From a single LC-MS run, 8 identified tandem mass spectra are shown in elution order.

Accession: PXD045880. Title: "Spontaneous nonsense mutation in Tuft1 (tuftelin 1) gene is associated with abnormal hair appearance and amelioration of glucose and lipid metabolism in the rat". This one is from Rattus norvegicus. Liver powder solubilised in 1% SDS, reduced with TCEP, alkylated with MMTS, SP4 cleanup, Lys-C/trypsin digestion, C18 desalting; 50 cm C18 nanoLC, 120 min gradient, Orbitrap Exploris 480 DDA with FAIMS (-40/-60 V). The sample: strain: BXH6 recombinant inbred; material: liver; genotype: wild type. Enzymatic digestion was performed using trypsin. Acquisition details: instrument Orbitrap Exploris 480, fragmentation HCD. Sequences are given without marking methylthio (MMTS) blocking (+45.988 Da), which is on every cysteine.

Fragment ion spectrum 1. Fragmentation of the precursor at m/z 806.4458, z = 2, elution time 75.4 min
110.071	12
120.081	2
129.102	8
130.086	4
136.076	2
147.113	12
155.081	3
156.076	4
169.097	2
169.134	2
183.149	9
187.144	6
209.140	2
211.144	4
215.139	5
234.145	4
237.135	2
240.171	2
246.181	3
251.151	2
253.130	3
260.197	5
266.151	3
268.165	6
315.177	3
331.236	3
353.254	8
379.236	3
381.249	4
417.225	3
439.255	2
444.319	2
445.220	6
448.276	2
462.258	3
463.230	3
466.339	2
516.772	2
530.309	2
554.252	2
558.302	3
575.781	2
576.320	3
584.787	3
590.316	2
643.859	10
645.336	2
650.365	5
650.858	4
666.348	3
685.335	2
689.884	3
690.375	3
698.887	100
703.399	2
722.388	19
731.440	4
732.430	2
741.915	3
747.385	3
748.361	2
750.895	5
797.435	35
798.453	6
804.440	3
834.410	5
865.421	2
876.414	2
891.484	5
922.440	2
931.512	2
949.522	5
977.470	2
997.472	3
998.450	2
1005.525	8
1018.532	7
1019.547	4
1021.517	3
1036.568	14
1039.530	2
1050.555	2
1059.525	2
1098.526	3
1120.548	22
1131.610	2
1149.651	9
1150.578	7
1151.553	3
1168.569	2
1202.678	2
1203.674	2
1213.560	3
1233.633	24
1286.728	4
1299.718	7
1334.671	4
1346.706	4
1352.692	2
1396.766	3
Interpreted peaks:
  147.113 y(1)
  260.197 y(2)
  331.236 y(3)
  444.319 y(4)
  949.522 y(9)
  1036.568 y(10)
  1149.651 y(11)
  1286.728 y(12)
  643.859 y(12)++
  741.915 y(14)++
  463.230 b(4)
  576.320 b(5)
  1039.530 b(10)
  1168.569 b(11)
  584.787 b(11)++
  1352.692 b(13)
  129.102 y(1)-H2O
  130.086 y(1)-NH3
  931.512 y(9)-H2O
  1019.547 y(10)-NH3
  445.220 b(4)-H2O
  558.302 b(5)-H2O
  645.336 b(6)-H2O
  865.421 b(8)-H2O
  922.440 b(9)-H2O
  1021.517 b(10)-H2O
  575.781 b(11)-H2O++
  1334.671 b(13)-H2O
  797.435 p-H2O++
  110.071 H immonium
  136.076 Y immonium
Shortlist: {"EPVHLSGYGVELAIK": "99%"}
Backbone bonds with an ion: 10 of 14

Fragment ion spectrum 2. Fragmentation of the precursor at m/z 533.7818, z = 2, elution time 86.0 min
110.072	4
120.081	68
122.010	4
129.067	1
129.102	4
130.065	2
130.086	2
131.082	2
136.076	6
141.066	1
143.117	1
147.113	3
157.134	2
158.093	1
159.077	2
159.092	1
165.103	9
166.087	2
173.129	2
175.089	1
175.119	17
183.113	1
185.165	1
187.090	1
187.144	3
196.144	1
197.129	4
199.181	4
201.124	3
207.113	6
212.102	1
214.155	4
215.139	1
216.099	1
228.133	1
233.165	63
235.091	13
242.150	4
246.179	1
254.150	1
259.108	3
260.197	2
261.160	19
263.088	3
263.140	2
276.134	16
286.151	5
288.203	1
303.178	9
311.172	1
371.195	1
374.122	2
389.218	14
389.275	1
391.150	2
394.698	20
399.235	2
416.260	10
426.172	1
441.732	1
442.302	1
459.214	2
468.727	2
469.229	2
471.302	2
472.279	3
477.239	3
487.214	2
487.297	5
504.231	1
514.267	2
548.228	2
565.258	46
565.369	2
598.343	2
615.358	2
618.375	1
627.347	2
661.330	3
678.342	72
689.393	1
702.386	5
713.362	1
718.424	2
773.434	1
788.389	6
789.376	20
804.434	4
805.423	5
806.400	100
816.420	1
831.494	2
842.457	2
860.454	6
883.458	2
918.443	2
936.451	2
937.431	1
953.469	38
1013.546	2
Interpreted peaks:
  175.119 y(1)
  303.178 y(2)
  416.260 y(3)
  565.258 y(4)
  678.342 y(5)
  806.400 y(6)
  953.469 y(7)
  477.239 y(7)++
  261.160 b(2)
  389.218 b(3)
  158.093 y(1)-NH3
  286.151 y(2)-NH3
  399.235 y(3)-NH3
  548.228 y(4)-NH3
  789.376 y(6)-NH3
  936.451 y(7)-NH3
  468.727 y(7)-NH3++
  233.165 a(2)
  214.155 internal QL-CO
  235.091 internal LC-CO
  242.150 internal QL
  263.088 internal LC
  276.134 internal FQ
  504.231 internal QLCL
  120.081 F immonium
  469.229 y(7)-NH3++ 13C
Shortlist: {"IFQLCLQR": "99%"}
Backbone bonds with an ion: 7 of 7
Likely also present: ASLQNLLSASQAQLR/3 at m/z 533.97, with b(2) 159.077, y(2) 288.203, y(4) 487.297, y(5) 615.358, b(6) 627.347, y(6) 702.386, y(8) 860.454

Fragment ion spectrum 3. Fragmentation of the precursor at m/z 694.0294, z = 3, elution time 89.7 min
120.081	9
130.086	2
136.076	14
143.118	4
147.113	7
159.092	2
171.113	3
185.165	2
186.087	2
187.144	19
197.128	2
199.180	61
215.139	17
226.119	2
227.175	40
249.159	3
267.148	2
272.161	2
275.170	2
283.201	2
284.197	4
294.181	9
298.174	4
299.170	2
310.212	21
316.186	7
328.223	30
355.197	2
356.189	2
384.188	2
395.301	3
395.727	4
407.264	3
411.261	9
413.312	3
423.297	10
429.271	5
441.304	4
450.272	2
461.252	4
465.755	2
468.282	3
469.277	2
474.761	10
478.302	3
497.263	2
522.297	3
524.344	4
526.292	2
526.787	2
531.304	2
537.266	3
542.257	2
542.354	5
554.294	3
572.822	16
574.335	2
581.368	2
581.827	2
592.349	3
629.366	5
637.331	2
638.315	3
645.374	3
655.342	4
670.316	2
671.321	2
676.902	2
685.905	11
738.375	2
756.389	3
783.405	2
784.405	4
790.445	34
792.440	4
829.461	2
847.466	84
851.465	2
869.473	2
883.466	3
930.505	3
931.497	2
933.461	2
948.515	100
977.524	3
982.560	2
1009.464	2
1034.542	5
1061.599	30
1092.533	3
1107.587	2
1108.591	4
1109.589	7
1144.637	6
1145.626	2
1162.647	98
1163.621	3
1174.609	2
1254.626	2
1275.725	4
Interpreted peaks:
  147.113 y(1)
  275.170 y(2)
  461.252 y(3)
  574.335 y(4)
  645.374 y(5)
  792.440 y(6)
  977.524 y(8)
  1034.542 y(9)
  1254.626 y(11)
  171.113 b(2)
  299.170 b(3)
  356.189 b(4)
  469.277 b(5)
  883.466 b(10)
  130.086 y(1)-NH3
  738.375 b(8)-NH3
  143.118 a(2)
  120.081 F immonium
  136.076 Y immonium
  159.092 W immonium
Shortlist: {"AVQGLTQGAGYGGQFALWQK": "90%"}
Backbone bonds with an ion: 14 of 19
Likely also present: IITLTGPTNAIFK/2 at m/z 694.91, with b(2) 227.175, y(2) 294.181, b(3) 328.223, y(3) 407.264, b(4) 441.304, y(4) 478.302, b(5) 542.354, y(5) 592.349, y(7) 790.445, y(8) 847.466, y(9) 948.515, b(10) 982.560, y(10) 1061.599, y(11) 1162.647, y(12) 1275.725

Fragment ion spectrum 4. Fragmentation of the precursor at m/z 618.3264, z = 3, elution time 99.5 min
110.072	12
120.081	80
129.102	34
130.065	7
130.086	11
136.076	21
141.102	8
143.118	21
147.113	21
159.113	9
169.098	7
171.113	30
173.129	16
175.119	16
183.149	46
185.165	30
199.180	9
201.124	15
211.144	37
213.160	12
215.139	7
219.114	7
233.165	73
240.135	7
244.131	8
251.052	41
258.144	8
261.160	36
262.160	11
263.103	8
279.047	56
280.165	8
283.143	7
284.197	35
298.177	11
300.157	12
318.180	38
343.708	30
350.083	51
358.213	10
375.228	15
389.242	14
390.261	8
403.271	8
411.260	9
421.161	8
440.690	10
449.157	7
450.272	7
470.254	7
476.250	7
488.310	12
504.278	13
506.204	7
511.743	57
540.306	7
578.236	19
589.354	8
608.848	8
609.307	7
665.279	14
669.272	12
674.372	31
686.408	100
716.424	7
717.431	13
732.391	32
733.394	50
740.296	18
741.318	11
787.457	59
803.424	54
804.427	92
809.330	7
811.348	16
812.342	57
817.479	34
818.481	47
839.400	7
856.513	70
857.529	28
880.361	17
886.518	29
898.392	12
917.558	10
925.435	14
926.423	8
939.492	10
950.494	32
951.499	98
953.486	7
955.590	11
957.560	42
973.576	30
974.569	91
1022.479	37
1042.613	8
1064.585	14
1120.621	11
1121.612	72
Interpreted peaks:
  147.113 y(1)
  389.242 y(3)
  488.310 y(4)
  589.354 y(5)
  686.408 y(6)
  343.708 y(6)++
  856.513 y(8)
  955.590 y(9)
  1042.613 y(10)
  674.372 y(13)++
  506.204 b(5)
  669.272 b(6)
  740.296 b(7)
  811.348 b(8)
  898.392 b(9)
  129.102 y(1)-H2O
  130.086 y(1)-NH3
  258.144 y(2)-H2O
  880.361 b(9)-H2O
  244.131 internal SVG
  280.165 internal PTV-H2O
  298.177 internal PTV
  411.260 internal LPTV
  540.306 internal PTVLE
  120.081 F immonium
  136.076 Y immonium
Shortlist: {"GGPM[Oxidation]FYAASVGLPTVLEK": "99%"}
Backbone bonds with an ion: 11 of 17
Source protein: Peroxisomal bifunctional enzyme (Ehhadh, P07896)
Organism: Rattus norvegicus

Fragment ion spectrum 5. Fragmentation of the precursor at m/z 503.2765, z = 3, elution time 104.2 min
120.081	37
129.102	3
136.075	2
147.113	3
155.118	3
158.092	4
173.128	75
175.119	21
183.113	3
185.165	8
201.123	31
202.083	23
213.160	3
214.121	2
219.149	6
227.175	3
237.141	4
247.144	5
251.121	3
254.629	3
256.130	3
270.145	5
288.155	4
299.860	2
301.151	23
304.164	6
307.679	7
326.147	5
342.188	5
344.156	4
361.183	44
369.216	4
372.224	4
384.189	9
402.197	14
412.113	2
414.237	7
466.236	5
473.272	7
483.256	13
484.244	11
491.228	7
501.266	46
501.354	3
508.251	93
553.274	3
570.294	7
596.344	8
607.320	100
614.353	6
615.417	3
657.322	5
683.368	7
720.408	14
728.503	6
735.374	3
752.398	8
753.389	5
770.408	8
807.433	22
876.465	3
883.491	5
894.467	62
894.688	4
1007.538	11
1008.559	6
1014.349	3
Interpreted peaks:
  175.119 y(1)
  304.164 y(2)
  361.183 y(3)
  508.251 y(4)
  254.629 y(4)++
  607.320 y(5)
  720.408 y(6)
  807.433 y(7)
  894.467 y(8)
  201.123 b(2)
  288.155 b(3)
  402.197 b(4)
  501.266 b(5)
  614.353 b(6)
  158.092 y(1)-NH3
  344.156 y(3)-NH3
  491.228 y(4)-NH3
  876.465 y(8)-H2O
  183.113 b(2)-H2O
  270.145 b(3)-H2O
  384.189 b(4)-H2O
  483.256 b(5)-H2O
  484.244 b(5)-NH3
  596.344 b(6)-H2O
  683.368 b(7)-H2O
  770.408 b(8)-H2O
  883.491 b(9)-H2O
  173.128 a(2)
  473.272 a(5)
  185.165 internal VI-CO
  202.083 internal SN
  213.160 internal VI
  219.149 internal VF-CO
  247.144 internal VF
  301.151 internal VSN
  414.237 internal SNVI
  120.081 F immonium
Shortlist: {"TVSNVISSIVFGER": "99%"}
Backbone bonds with an ion: 12 of 13

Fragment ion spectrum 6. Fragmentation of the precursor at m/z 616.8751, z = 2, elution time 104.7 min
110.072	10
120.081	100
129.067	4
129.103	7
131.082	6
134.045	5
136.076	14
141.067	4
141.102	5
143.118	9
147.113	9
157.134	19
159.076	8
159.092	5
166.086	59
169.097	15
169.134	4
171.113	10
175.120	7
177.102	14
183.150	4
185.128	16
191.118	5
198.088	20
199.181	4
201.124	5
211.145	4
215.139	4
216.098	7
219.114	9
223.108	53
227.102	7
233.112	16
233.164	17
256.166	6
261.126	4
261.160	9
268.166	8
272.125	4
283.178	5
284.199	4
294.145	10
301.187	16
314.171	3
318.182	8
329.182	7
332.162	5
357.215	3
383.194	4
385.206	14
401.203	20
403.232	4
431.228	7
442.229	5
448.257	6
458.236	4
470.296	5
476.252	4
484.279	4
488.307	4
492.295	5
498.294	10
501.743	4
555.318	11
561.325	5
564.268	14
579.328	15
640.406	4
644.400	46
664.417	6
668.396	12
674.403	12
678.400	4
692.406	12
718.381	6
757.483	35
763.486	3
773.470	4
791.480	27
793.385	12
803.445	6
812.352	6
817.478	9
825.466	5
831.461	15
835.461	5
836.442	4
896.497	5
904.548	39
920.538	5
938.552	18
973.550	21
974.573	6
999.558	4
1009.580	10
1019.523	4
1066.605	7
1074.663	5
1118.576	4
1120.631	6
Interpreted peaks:
  147.113 y(1)
  488.307 y(4)
  644.400 y(6)
  757.483 y(7)
  904.548 y(8)
  1074.663 y(10)
  159.076 b(2)
  216.098 b(3)
  329.182 b(4)
  476.252 b(5)
  129.103 y(1)-H2O
  470.296 y(4)-H2O
  141.067 b(2)-H2O
  198.088 b(3)-H2O
  458.236 b(5)-H2O
  131.082 a(2)
  301.187 a(4)
  448.257 a(5)
  272.125 internal GVD
  318.182 internal GLF
  385.206 internal IGVD
  120.081 F immonium
Shortlist: {"GTGLFIGVDLIK": "90%"}
Backbone bonds with an ion: 7 of 11

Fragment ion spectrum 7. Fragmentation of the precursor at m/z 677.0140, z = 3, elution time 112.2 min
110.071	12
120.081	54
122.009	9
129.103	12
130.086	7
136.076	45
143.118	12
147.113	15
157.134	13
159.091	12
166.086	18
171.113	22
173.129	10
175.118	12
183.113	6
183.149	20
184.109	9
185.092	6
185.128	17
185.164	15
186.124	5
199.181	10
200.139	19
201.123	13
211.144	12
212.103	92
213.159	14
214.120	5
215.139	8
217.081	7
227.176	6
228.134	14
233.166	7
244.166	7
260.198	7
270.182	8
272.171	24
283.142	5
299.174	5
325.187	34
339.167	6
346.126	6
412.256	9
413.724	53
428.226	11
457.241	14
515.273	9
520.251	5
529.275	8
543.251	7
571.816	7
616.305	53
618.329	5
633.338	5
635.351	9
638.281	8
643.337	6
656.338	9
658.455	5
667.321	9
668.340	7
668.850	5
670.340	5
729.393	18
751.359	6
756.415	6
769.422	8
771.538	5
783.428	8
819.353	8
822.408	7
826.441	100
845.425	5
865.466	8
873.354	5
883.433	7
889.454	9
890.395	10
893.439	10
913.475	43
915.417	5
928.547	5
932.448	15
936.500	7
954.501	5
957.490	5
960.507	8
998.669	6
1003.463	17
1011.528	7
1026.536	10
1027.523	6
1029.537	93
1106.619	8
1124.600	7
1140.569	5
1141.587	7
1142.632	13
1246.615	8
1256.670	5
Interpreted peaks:
  175.118 y(1)
  272.171 y(2)
  529.275 y(4)
  616.305 y(5)
  729.393 y(6)
  826.441 y(7)
  413.724 y(7)++
  913.475 y(8)
  457.241 y(8)++
  185.128 b(2)
  412.256 b(4)
  783.428 b(7)
  1003.463 b(9)
  157.134 a(2)
  299.174 internal ALN
Shortlist: {"IALNLEECALSPISQEPR": "99%"}
Backbone bonds with an ion: 11 of 17
Source protein: Opioid growth factor receptor (Ogfr, Q9QXY4)
Organism: Rattus norvegicus

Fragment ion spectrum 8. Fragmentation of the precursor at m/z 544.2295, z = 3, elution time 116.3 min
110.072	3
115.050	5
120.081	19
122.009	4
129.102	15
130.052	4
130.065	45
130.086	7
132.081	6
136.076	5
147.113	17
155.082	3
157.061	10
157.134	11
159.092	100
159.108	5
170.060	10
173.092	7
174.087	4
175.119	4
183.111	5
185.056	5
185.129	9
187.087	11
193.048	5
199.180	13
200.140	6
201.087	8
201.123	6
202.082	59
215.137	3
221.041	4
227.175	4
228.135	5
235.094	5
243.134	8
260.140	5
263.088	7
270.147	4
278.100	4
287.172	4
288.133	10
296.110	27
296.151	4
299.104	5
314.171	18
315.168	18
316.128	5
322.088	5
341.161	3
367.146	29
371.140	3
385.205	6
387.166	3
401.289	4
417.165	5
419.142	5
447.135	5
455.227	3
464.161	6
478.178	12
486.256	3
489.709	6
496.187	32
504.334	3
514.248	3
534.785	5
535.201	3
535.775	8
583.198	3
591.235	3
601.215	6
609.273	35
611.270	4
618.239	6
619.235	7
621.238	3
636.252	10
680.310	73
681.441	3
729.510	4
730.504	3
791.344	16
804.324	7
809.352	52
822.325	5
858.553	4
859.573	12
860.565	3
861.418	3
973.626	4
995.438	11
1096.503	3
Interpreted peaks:
  147.113 y(1)
  296.110 y(2)
  367.146 y(3)
  496.187 y(4)
  609.273 y(5)
  680.310 y(6)
  809.352 y(7)
  995.438 y(8)
  202.082 b(2)
  315.168 b(3)
  464.161 b(4)
  535.201 b(5)
  636.252 b(6)
  822.325 b(7)
  129.102 y(1)-H2O
  130.086 y(1)-NH3
  278.100 y(2)-H2O
  478.178 y(4)-H2O
  791.344 y(7)-H2O
  489.709 y(8)-NH3++
  185.056 b(2)-NH3
  447.135 b(4)-NH3
  618.239 b(6)-H2O
  804.324 b(7)-H2O
  174.087 a(2)
  287.172 a(3)
  155.082 internal AT-H2O
  157.134 internal AL-CO
  173.092 internal AT
  185.129 internal AL
  193.048 internal CA-CO
  200.140 internal NL-CO
  201.087 internal EA
  221.041 internal CA
  228.135 internal NL
  235.094 internal LC-CO
  243.134 internal LE
  260.140 internal TW-CO
  263.088 internal LC
  288.133 internal TW
  314.171 internal EAL
  316.128 internal WE
  322.088 internal CAT
  385.205 internal ALEA
  387.166 internal WEA
  159.092 W immonium
Shortlist: {"SNLCATWEALEACK": "99%"}
Backbone bonds with an ion: 12 of 13
Source protein: Aldo-keto reductase family 1 member D1 (Akr1d1, P31210)
Organism: Rattus norvegicus